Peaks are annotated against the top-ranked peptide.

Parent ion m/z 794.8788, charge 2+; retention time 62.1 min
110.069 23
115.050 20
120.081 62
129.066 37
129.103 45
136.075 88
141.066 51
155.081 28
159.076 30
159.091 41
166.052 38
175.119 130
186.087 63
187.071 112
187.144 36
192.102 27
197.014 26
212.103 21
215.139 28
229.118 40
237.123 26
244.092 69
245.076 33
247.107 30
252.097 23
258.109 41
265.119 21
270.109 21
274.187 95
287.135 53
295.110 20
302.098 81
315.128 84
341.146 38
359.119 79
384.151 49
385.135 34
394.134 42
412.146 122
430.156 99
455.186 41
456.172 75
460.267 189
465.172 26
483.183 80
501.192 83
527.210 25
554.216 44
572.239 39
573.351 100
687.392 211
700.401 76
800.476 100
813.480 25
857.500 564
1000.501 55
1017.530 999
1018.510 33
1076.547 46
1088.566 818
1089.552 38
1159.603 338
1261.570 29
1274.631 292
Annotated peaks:
ion	m/z
y1 +R	175.119
y2 +V	274.187
y3 +W	460.267
y4 +L	573.351
y5 +N	687.392
y6 +L	800.476
y7 +G	857.500
y8 +C(+57.02)	1017.530
y9 +A	1088.566
y10 +A	1159.603
y11 +D	1274.631
b2 +AG	129.066
b3 +G	186.087
b4 +E	315.128
b5 +D	430.156
b6 +A	501.192
y8-NH3	1000.501
b5-H2O	412.146
b6-H2O	483.183
b7-H2O	554.216
a4	287.135
internal GG	115.050
internal GE-CO	159.076
internal GE	187.071
internal GGE	244.092
internal ED	245.076
internal DAA	258.109
internal GED	302.098
internal GGED	359.119
immonium W	159.091
ID: AGGEDAAC(+57.02)GLNLWVR, 0.99
Calculated mass: 1587.7464 Da | Mass error: -2.1 ppm | Intensity explained: 80% | Backbone bonds with an ion: 13 of 14 | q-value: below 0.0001 | Observed mass: 1587.743 Da | Order not fixed by the main ion series: A1-G2

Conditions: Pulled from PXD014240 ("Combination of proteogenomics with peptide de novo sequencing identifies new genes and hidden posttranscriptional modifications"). The sample was prepared from Sordaria macrospora. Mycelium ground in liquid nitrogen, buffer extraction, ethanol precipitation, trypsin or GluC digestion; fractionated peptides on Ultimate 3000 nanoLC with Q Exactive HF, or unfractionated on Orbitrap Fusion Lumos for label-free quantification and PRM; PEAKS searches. Experimental condition: strain: R19027 (wild type); genotype: wild type; genome: PRJNA391581; material: mycelium; time: 7 days; medium: BMM liquid medium; method: trypsin digestion, pH 8. Protein digestion was performed with trypsin.